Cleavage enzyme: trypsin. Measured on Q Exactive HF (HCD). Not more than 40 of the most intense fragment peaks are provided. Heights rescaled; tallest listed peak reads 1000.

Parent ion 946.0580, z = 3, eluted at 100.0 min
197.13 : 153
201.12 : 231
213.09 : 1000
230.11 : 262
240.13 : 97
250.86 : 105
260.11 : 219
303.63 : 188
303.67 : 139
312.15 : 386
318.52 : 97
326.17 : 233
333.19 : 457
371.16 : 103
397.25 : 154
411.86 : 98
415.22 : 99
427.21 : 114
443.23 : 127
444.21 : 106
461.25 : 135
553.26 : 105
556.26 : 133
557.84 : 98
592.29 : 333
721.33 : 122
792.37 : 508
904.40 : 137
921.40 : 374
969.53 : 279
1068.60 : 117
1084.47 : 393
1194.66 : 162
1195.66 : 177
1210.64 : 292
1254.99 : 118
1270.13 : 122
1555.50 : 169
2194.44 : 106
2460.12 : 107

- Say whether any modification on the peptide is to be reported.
  Yes - carbamidomethylation on C6 and carbamidomethylation on C13.

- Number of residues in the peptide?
  22 amino acid residues.

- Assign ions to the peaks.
  y2 (333.19); y3 (461.25); y4 (592.29); y5 (721.33); y6 (792.37); y7 (921.40); y8 (1084.47); b2 (213.09); b3 (326.17); b4 (427.21); b5 (556.26); y3-H2O (443.23); y3-NH3 (444.21); MQ internal (260.11)

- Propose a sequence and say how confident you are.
  PDITEC[+57.0215]KEEDIMC[+57.0215]MYEAEMQWK, probability 99%

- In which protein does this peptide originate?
  NADH dehydrogenase [ubiquinone] 1 beta subcomplex subunit 10 (NDUFB10, O96000, Homo sapiens), residues 66 to 87.